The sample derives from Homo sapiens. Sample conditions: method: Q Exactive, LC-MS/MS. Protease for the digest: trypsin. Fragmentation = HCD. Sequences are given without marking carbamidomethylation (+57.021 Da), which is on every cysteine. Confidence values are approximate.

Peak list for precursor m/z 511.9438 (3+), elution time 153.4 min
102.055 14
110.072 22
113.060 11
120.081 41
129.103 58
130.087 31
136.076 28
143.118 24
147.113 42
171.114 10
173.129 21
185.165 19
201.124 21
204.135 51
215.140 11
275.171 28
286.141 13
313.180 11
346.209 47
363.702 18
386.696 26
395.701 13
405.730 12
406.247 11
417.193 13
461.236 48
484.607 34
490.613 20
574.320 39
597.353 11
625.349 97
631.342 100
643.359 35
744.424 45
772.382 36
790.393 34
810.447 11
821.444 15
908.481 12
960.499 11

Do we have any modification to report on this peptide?
Yes, report oxidation on M6.

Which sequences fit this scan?
EMRILM[Oxidation]LGLDAAGK 99%

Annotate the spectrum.
102.055 = a1, 129.103 = y1-18, 130.087 = y1-17, 143.118 = int. LG-28, 147.113 = y1, 171.114 = int. LG, 204.135 = y2, 275.171 = y3, 286.141 = int. GLD, 313.180 = b5-18^2, 346.209 = y4, 386.696 = b6-18^2, 395.701 = b6^2, 417.193 = b3, 461.236 = y5, 490.613 = prec-64^3, 574.320 = y6, 625.349 = b5-18, 631.342 = y7, 643.359 = b5, 744.424 = y8, 772.382 = b6-18, 790.393 = b6, 960.499 = b8

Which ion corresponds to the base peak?
You are looking at y7 at m/z 631.342, which corresponds to the last 7 residues (GLDAAGK), charge 1+.

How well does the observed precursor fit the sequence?
Error in ppm: +2.7 (calculated m/z 511.9424).